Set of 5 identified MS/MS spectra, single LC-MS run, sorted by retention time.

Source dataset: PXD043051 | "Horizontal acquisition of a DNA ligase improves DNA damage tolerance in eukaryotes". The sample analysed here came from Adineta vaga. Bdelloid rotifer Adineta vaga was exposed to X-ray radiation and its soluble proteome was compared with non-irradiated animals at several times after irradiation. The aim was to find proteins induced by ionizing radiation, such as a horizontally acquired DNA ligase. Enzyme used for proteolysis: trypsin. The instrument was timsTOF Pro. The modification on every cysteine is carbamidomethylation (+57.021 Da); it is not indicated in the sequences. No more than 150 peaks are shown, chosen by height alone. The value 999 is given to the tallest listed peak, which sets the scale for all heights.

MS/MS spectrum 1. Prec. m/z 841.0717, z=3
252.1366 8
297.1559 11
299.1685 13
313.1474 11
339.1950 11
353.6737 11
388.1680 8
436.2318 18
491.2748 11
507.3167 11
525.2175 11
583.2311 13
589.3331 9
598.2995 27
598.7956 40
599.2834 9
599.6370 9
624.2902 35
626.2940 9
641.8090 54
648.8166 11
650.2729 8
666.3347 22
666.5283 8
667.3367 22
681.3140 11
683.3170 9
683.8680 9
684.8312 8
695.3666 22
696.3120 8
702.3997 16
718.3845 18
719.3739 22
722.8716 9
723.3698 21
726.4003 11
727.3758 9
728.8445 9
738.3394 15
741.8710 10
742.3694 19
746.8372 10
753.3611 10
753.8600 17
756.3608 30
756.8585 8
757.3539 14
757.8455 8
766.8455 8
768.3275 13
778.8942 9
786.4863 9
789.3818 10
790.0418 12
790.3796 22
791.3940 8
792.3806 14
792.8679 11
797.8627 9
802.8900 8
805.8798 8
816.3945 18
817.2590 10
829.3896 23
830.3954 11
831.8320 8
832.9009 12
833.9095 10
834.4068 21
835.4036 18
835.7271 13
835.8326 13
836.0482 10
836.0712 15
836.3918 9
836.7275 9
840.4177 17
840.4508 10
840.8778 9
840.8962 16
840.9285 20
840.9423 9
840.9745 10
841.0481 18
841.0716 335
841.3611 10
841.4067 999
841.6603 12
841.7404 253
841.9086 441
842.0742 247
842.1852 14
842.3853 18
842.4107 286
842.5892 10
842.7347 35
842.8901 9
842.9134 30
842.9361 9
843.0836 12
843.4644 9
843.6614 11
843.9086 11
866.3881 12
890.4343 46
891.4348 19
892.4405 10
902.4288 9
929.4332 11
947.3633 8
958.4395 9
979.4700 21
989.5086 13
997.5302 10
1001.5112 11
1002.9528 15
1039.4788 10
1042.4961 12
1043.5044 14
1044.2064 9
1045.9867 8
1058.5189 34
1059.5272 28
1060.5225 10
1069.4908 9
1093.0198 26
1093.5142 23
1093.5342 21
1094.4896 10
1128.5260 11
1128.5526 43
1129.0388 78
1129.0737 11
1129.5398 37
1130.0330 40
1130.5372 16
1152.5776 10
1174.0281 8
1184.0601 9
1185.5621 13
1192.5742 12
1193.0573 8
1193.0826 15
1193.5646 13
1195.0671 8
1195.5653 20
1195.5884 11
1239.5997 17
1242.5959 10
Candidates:
- HQAVMVGMGQKDSYVGDEAQSKR | 0.99
Annotated peaks:
* 353.6737 = b7-NH3²⁺
* 436.2318 = b4
* 589.3331 = y5
* 641.8090 = b12²⁺
* 666.3347 = b6
* 695.3666 = a7
* 718.3845 = y6
* 723.3698 = b7
* 741.8710 = y13²⁺
* 757.8455 = b14-H2O²⁺
* 766.8455 = b14²⁺
* 805.8798 = y14²⁺
* 816.3945 = b15²⁺
* 834.4068 = y15²⁺
* 841.0716 = prec³⁺
* 890.4343 = y8
* 891.4348 = y8 13C
* 892.4405 = y8 13C2
* 902.4288 = b17²⁺
* 958.4395 = b18-NH3²⁺
* 989.5086 = y9
* 1039.4788 = b10
* 1043.5044 = y19²⁺
* 1093.0198 = y20²⁺
* 1093.5142 = y20²⁺ 13C
* 1128.5526 = y21²⁺
* 1152.5776 = y10
* 1174.0281 = b22²⁺
* 1184.0601 = y22-NH3²⁺
* 1192.5742 = y22²⁺
* 1193.0826 = y22²⁺ 13C
* 1239.5997 = y11

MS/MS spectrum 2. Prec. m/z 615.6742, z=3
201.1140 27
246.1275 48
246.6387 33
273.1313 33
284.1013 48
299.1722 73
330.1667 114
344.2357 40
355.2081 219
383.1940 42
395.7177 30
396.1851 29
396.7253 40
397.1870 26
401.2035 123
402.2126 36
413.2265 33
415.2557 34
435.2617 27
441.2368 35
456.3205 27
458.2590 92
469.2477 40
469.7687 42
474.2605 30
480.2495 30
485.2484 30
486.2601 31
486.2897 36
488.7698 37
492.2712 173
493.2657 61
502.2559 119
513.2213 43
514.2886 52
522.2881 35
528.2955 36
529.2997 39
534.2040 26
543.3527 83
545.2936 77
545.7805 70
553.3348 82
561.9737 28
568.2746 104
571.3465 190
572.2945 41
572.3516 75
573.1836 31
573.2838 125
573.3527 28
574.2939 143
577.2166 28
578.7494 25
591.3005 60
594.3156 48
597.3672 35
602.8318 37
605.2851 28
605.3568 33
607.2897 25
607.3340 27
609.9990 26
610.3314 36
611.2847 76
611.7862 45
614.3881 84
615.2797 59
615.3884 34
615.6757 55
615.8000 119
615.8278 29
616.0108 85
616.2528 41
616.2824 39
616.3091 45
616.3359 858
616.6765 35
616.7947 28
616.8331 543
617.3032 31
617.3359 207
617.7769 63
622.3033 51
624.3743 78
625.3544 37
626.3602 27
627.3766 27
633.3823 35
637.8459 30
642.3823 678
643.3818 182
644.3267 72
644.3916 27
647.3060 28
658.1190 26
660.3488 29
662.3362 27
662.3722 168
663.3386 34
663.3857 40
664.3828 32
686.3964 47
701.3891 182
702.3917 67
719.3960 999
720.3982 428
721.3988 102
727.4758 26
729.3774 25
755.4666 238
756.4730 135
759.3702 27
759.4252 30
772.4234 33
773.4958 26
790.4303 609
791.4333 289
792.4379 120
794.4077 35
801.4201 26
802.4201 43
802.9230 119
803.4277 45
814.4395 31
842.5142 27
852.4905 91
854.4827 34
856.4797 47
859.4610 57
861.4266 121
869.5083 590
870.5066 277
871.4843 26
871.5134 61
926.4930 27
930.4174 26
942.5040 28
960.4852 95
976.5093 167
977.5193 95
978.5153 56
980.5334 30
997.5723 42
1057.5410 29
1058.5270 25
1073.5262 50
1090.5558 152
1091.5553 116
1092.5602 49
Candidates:
- KLTDIAINWAGGLHHAK | 0.99
Annotated peaks:
* 246.6387 = y4²⁺
* 299.1722 = AIN internal
* 330.1667 = LTD internal
* 355.2081 = y3
* 395.7177 = y8²⁺
* 401.2035 = TDIA internal
* 435.2617 = b8²⁺
* 441.2368 = b4-NH3
* 458.2590 = b4
* 474.2605 = y4-H2O
* 480.2495 = y9-NH3²⁺
* 485.2484 = AINW internal
* 492.2712 = y4
* 528.2955 = b9²⁺
* 543.3527 = a5
* 545.7805 = y10²⁺
* 553.3348 = b5-H2O
* 571.3465 = b5
* 572.3516 = b5 13C
* 573.3527 = b5 13C2
* 605.3568 = y5
* 609.9990 = prec-NH3³⁺
* 610.3314 = prec-NH3³⁺ 13C
* 614.3881 = a6
* 615.3884 = a6 13C
* 615.6757 = prec³⁺
* 616.0108 = prec³⁺ 13C
* 624.3743 = b6-H2O
* 625.3544 = b6-NH3
* 626.3602 = b6-NH3 13C
* 637.8459 = y12²⁺
* 642.3823 = b6
* 643.3818 = b6 13C
* 662.3722 = y6
* 719.3960 = y7
* 720.3982 = y7 13C
* 721.3988 = y7 13C2
* 727.4758 = a7
* 755.4666 = b7
* 756.4730 = b7 13C
* 790.4303 = y8
* 791.4333 = y8 13C
* 792.4379 = y8 13C2
* 802.4201 = y15²⁺
* 814.4395 = b15²⁺
* 852.4905 = b8-NH3
* 869.5083 = b8
* 870.5066 = b8 13C
* 871.5134 = b8 13C2
* 976.5093 = y9
* 977.5193 = y9 13C
* 978.5153 = y9 13C2
* 1073.5262 = y10-NH3
* 1090.5558 = y10
* 1091.5553 = y10 13C
* 1092.5602 = y10 13C2

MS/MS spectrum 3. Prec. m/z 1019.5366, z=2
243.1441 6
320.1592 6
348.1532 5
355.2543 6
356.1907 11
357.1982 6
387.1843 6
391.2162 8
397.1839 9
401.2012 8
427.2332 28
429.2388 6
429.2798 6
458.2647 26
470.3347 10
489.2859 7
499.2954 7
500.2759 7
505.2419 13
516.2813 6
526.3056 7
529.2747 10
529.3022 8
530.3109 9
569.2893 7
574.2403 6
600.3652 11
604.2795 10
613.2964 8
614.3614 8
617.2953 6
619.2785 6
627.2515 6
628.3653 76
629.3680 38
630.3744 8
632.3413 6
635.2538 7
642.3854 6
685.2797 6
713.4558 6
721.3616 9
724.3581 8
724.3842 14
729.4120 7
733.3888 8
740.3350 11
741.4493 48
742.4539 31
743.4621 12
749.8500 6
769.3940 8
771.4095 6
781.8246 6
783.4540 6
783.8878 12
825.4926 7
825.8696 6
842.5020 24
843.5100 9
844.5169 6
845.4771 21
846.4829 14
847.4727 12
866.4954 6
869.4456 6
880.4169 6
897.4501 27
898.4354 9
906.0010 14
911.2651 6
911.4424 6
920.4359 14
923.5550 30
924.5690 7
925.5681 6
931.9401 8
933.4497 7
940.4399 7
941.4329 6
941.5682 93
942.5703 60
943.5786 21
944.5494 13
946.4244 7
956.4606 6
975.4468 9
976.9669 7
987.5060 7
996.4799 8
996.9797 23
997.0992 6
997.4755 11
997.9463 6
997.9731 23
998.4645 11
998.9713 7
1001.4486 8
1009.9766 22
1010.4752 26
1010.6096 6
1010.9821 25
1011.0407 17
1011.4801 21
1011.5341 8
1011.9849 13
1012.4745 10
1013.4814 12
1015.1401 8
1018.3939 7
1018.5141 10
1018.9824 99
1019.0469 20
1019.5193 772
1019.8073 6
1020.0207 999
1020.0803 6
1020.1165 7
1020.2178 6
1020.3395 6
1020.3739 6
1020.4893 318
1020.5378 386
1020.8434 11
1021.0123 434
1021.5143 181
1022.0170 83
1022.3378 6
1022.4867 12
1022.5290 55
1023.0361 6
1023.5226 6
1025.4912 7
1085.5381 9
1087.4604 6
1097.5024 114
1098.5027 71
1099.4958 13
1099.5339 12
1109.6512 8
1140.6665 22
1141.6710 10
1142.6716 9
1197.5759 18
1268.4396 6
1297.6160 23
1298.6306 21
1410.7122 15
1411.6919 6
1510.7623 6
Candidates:
- KISEAVITVPAYFNDSQR | 0.99
Annotated peaks:
* 401.2012 = ISEA internal
* 458.2647 = b4
* 505.2419 = y4
* 529.3022 = b5
* 619.2785 = y5
* 628.3653 = b6
* 629.3680 = b6 13C
* 630.3744 = b6 13C2
* 713.4558 = a7
* 741.4493 = b7
* 742.4539 = b7 13C
* 743.4621 = b7 13C2
* 842.5020 = b8
* 843.5100 = b8 13C
* 844.5169 = b8 13C2
* 923.5550 = b9-H2O
* 941.5682 = b9
* 942.5703 = b9 13C
* 943.5786 = b9 13C2
* 1011.0407 = prec-NH3²⁺
* 1011.5341 = prec-NH3²⁺ 13C
* 1097.5024 = y9
* 1098.5027 = y9 13C
* 1109.6512 = b11
* 1297.6160 = y11
* 1298.6306 = y11 13C
* 1410.7122 = y12

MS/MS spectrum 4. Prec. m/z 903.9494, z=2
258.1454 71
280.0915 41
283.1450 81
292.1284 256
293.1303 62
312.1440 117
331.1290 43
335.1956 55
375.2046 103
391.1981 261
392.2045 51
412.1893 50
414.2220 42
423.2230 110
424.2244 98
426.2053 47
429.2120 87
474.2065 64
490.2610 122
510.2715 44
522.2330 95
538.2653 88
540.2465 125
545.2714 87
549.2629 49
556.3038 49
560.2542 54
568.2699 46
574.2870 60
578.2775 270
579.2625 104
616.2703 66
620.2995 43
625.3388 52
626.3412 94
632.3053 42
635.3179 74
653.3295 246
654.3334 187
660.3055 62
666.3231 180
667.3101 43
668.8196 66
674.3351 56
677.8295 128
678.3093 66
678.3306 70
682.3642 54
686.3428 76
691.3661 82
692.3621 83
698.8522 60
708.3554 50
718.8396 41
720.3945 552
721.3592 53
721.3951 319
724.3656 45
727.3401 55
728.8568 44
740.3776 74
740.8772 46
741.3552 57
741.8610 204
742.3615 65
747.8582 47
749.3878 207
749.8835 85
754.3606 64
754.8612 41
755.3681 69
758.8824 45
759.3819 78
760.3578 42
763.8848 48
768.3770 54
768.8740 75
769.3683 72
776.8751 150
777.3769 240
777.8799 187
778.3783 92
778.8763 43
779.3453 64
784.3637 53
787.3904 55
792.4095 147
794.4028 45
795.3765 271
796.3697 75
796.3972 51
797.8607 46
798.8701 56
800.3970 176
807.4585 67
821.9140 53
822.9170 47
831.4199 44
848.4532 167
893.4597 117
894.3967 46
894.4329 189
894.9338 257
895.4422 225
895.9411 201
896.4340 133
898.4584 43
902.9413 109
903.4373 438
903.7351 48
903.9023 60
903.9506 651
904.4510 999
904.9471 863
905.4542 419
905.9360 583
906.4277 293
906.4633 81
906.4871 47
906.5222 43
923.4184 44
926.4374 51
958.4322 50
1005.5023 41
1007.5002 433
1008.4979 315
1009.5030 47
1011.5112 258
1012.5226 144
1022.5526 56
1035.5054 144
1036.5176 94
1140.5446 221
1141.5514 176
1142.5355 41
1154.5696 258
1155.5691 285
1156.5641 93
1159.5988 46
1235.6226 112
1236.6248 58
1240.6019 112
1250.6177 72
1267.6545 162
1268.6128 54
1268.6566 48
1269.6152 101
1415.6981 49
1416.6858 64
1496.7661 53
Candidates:
- YFTQLFNTTIENSTK | 0.99
Annotated peaks:
* 283.1450 = a2
* 335.1956 = y3
* 375.2046 = LFN internal
* 412.1893 = b3
* 522.2330 = b4-H2O
* 540.2465 = b4
* 578.2775 = y5
* 625.3388 = a5
* 635.3179 = b5-H2O
* 653.3295 = b5
* 654.3334 = b5 13C
* 674.3351 = y6-NH3
* 691.3661 = y6
* 740.3776 = y13-NH3²⁺
* 740.8772 = y13-NH3²⁺ 13C
* 792.4095 = y7
* 800.3970 = b6
* 893.4597 = y8
* 903.9506 = prec²⁺
* 904.4510 = prec²⁺ 13C
* 904.9471 = prec²⁺ 13C2
* 905.4542 = prec²⁺ 13C3
* 1007.5002 = y9
* 1008.4979 = y9 13C
* 1009.5030 = y9 13C2
* 1154.5696 = y10
* 1155.5691 = y10 13C
* 1156.5641 = y10 13C2
* 1250.6177 = y11-NH3
* 1267.6545 = y11
* 1268.6566 = y11 13C
* 1496.7661 = y13

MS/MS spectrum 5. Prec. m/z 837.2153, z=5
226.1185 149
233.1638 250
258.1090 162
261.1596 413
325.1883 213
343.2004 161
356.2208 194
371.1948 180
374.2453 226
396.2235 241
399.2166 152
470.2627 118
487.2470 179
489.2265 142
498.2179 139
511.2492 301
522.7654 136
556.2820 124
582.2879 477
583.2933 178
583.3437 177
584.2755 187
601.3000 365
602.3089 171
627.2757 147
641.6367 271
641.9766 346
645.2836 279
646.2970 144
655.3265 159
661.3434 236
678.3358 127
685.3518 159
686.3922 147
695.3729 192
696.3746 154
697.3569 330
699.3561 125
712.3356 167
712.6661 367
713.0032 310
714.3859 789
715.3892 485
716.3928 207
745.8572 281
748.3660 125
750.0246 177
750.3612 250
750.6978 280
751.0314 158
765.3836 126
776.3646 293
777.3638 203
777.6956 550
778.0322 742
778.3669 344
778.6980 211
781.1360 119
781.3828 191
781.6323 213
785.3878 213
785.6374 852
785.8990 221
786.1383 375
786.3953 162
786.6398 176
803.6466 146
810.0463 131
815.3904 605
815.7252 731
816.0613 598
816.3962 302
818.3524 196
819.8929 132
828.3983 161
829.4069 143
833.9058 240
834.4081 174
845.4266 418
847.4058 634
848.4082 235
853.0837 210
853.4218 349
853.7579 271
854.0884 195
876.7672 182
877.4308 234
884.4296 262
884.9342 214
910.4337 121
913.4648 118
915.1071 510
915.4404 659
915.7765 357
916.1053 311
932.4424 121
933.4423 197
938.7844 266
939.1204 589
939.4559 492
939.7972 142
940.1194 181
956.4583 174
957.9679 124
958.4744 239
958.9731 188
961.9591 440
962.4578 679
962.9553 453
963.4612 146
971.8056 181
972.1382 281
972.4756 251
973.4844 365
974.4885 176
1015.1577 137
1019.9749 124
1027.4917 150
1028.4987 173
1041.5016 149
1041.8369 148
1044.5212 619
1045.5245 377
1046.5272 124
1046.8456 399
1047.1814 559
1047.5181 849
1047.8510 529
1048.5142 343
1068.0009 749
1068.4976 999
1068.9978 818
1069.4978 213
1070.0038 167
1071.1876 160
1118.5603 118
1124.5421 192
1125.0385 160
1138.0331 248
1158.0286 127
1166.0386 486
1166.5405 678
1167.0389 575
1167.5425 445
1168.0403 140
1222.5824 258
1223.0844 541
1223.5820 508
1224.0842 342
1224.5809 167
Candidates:
- LLEMNLMQAPQVADAILGNNMFTHYDRPHIAQLCEK | 0.99
Annotated peaks:
* 258.1090 = ADA internal
* 325.1883 = PQV internal
* 356.2208 = b3
* 371.1948 = ADAI internal
* 396.2235 = APQV internal
* 511.2492 = PQVAD internal
* 556.2820 = y13³⁺
* 582.2879 = PQVADA internal
* 583.2933 = PQVADA internal 13C
* 584.2755 = b5-NH3
* 601.3000 = b5
* 602.3089 = b5 13C
* 686.3922 = a6
* 697.3569 = b6-NH3
* 714.3859 = b6
* 715.3892 = b6 13C
* 716.3928 = b6 13C2
* 748.3660 = y6
* 765.3836 = y12²⁺
* 777.6956 = y19³⁺
* 778.0322 = y19³⁺ 13C
* 778.3669 = y19³⁺ 13C2
* 778.6980 = y19³⁺ 13C3
* 815.3904 = y20³⁺
* 815.7252 = y20³⁺ 13C
* 816.0613 = y20³⁺ 13C2
* 816.3962 = y20³⁺ 13C3
* 828.3983 = b7-NH3
* 829.4069 = b7-NH3 13C
* 833.9058 = y13²⁺
* 834.4081 = y13²⁺ 13C
* 845.4266 = b7
* 853.0837 = y21³⁺
* 853.4218 = y21³⁺ 13C
* 853.7579 = y21³⁺ 13C2
* 854.0884 = y21³⁺ 13C3
* 876.7672 = y22³⁺
* 884.4296 = y14²⁺
* 884.9342 = y14²⁺ 13C
* 915.1071 = y23³⁺
* 915.4404 = y23³⁺ 13C
* 915.7765 = y23³⁺ 13C2
* 916.1053 = y23³⁺ 13C3
* 938.7844 = y24³⁺
* 939.1204 = y24³⁺ 13C
* 939.4559 = y24³⁺ 13C2
* 939.7972 = y24³⁺ 13C3
* 956.4583 = b8-NH3
* 971.8056 = y25³⁺
* 972.1382 = y25³⁺ 13C
* 972.4756 = y25³⁺ 13C2
* 973.4844 = b8
* 974.4885 = b8 13C
* 1027.4917 = b9-NH3
* 1028.4987 = b9-NH3 13C
* 1044.5212 = b9
* 1045.5245 = b9 13C
* 1046.5272 = b9 13C2
* 1046.8456 = y27³⁺
* 1047.1814 = y27³⁺ 13C
* 1047.5181 = y27³⁺ 13C2
* 1047.8510 = y27³⁺ 13C3
* 1124.5421 = b10-NH3
* 1166.0386 = y19²⁺
* 1166.5405 = y19²⁺ 13C
* 1167.0389 = y19²⁺ 13C2
* 1167.5425 = y19²⁺ 13C3
* 1222.5824 = y20²⁺
* 1223.0844 = y20²⁺ 13C
* 1223.5820 = y20²⁺ 13C2
* 1224.0842 = y20²⁺ 13C3